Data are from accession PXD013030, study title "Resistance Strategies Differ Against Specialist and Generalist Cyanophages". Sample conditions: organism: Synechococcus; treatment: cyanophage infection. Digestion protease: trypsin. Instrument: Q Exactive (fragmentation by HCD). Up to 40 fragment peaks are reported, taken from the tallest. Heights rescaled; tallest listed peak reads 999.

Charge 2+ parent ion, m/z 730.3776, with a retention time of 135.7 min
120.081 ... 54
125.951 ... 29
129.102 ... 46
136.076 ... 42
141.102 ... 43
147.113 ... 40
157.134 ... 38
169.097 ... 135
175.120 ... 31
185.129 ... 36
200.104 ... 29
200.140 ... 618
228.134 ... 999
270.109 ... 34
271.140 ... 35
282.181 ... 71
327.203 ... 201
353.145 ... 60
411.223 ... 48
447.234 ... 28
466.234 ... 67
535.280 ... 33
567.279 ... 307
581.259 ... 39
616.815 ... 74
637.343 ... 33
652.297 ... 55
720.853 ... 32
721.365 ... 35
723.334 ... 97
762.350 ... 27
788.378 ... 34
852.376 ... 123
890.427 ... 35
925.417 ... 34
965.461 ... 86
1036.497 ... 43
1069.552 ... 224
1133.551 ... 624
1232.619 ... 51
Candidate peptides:
- [Carbamidomethyl]-GLVPAIEAADAM[Oxidation]TK, probability 65%
Assignments: 129.102 is y(1)-H2O+, 141.102 is int(PA-CO), 147.113 is y(1)+, 157.134 is int(AI-CO), 169.097 is int(PA), 185.129 is int(AI), 200.140 is a(2)+, 228.134 is b(2)+, 282.181 is int(PAI), 327.203 is b(3)+, 411.223 is int(PAIE), 466.234 is y(4)+, 535.280 is y(11)-CH4SO++, 567.279 is y(11)++, 581.259 is y(5)+, 616.815 is y(12)++, 652.297 is y(6)+, 721.365 is parent-H2O++, 723.334 is y(7)+, 788.378 is y(8)-CH4SO+, 852.376 is y(8)+, 965.461 is y(9)+, 1036.497 is y(10)+, 1069.552 is y(11)-CH4SO+, 1133.551 is y(11)+, 1232.619 is y(12)+